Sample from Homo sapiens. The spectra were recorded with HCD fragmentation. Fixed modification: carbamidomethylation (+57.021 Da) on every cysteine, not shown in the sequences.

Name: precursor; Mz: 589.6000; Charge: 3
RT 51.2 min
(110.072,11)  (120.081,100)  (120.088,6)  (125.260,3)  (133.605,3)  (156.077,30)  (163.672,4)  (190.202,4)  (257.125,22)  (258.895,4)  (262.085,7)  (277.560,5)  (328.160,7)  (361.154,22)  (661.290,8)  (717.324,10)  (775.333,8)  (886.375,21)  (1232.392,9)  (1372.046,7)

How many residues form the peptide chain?
16 residues in total.

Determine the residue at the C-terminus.
That is histidine (H).

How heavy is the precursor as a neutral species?
1765.778 Da, where the mass equals 3 times (m/z − 1.00728).

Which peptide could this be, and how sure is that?
1) M(ox)NVAGDLFQNGEFATH: near certain, 99%

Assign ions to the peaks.
110.072 H immonium; 120.081 F immonium; 156.077 y1; 257.125 y2; 262.085 b2; 328.160 y3; 361.154 b3; 661.290 y6; 717.324 b7; 775.333 y7; 886.375 y8-NH3

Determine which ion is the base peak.
m/z 120.081, ion F immonium, the immonium ion of phenylalanine.

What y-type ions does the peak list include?
y1, y2, y3, y6 and y7.

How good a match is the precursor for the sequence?
Since the calculated m/z is 589.5983, the error works out to +2.9 ppm.

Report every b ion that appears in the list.
b2, b3 and b7.